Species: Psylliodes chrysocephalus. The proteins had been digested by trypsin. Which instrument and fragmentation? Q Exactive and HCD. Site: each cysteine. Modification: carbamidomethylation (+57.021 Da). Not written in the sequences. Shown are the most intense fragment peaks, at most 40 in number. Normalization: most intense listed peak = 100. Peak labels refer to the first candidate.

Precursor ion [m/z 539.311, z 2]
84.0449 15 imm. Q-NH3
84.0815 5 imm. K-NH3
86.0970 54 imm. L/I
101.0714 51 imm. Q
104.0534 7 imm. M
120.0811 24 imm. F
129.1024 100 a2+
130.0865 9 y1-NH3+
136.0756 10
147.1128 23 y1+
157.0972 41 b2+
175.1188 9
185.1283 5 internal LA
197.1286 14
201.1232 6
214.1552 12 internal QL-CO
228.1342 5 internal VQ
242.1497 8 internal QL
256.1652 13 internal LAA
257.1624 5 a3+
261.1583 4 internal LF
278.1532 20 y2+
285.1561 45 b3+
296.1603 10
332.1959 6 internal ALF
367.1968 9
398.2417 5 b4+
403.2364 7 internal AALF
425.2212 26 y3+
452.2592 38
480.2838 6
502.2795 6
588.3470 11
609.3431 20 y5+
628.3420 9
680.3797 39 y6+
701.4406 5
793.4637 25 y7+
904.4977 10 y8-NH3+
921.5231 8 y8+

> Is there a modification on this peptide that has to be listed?
Modifications to report: none.

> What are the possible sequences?
GVQLAALFMK
Confidence in the match: very strong

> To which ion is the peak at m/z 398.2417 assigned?
The ion observed at m/z 398.2417 is b4+. It represents the first 4 residues (GVQL), charge 1+.